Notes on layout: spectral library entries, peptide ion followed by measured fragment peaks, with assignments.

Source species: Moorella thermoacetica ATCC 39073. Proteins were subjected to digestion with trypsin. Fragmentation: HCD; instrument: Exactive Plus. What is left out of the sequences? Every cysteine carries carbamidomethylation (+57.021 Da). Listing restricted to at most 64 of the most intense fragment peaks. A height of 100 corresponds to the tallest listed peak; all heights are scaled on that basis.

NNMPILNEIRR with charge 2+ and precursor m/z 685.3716
104.053 8 Imm-M
110.071 9
112.087 9 Imm-R-NH3
120.081 11
129.102 25
130.086 7
136.076 24
143.118 5
147.113 11
171.148 6
173.128 18
175.119 51 y1
183.149 10 int(PI-CO)
184.071 9
200.139 8 int(LN-CO)
201.098 6 a2
201.123 6
211.143 6 int(PI)
212.066 20 b2-NH3
228.133 9 int(LN)
229.093 100 b2
233.128 8
249.159 17
277.154 9
343.106 8 b3-NH3
359.027 8
360.132 21 b3
430.087 5
444.304 7 y3
497.298 10 y8-NH3++
505.808 42 y8++
506.258 40
506.765 14
547.788 5
562.816 6 y9-NH3++
571.330 17 y9++
575.305 7
591.294 5
628.348 9 y10++
633.347 8
668.348 8
670.362 10 y5-NH3
676.359 5 p-H2O++
676.858 56 p-NH3++
687.389 5 y5
755.443 5
783.446 10 y6-NH3
800.471 6 y6
836.498 12
850.429 5
854.510 9
866.467 6
896.536 4 y7-NH3
921.467 9
950.584 5
968.590 5
981.492 7
993.584 44 y8-NH3
1010.611 32 y8
1011.596 10
1094.574 10
1124.629 5 y9-NH3
1195.627 10 b10
1213.634 9
Match probability: 0.99

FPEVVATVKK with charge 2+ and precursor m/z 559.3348
84.045 10 Imm-E-H2O
84.081 50 Imm-K-NH3
86.097 71
101.071 6
102.055 11 Imm-E
110.072 11
112.087 6
113.071 6
115.087 8
120.081 55 Imm-F
129.103 100 y1-H2O
130.066 5
130.087 18 y1-NH3
136.076 27
147.113 31 y1
155.081 6
158.093 5
159.092 9
169.134 6
175.119 35
183.113 4
185.165 6
186.124 6
197.129 5
199.108 14
200.139 6
201.123 9
202.082 7
217.134 27 a2
227.103 38
228.135 7
228.170 5
245.128 20 b2
272.172 9
275.208 14 y2
326.172 19 int(PEV)
353.219 6
374.171 13 b3
425.241 7 int(PEVV)
426.237 5
445.247 6 a4
459.169 7
467.792 5
472.676 5
473.243 7 b4
475.325 8 y4
476.795 5 y9-H2O++
485.701 5
485.800 86 y9++
490.299 8
494.689 11
505.269 5
522.270 14
534.250 6
546.361 15 y5
579.316 6
597.302 11
603.381 6
645.430 26 y6
678.388 5
744.498 29 y7
855.528 4 y8-H2O
873.541 27 y8
970.591 11 y9
Match probability: 0.99

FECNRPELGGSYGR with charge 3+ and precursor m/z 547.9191
120.081 100 Imm-F
124.039 5
129.102 10
133.043 6 Imm-C(cam)
136.076 10 Imm-Y
147.113 4
156.077 5
157.134 8
158.092 4 y1-NH3
173.128 13
175.119 16 y1
177.102 11
183.113 13
185.165 6
186.091 7
199.180 3
201.123 11
205.096 5
209.103 4
213.159 3
215.114 3 y2-NH3
227.103 3 int(PE)
249.123 33 a2
254.149 16
262.118 18
272.160 5
277.118 10 b2
322.187 3
343.173 3
378.202 6
431.181 4 int(CNR)
466.241 12
473.284 3
482.232 3 y4
515.248 3
515.749 4
533.313 4
538.294 6
538.786 4
539.252 5 y5
546.284 5 y10++
581.267 12
596.278 19 y6
603.303 15 y11++
610.342 4
657.278 6
674.311 4 y12-H2O++
674.806 7 y12-NH3++
683.319 78 y12++
685.340 26
707.815 3
709.363 7 y7
710.307 32
738.835 11 y13-H2O++
747.840 41 y13++
755.391 6
823.393 18
825.398 5
881.498 5
894.430 27
933.386 4 b7
935.455 12 y9
963.451 3
981.461 35
Match probability: 0.99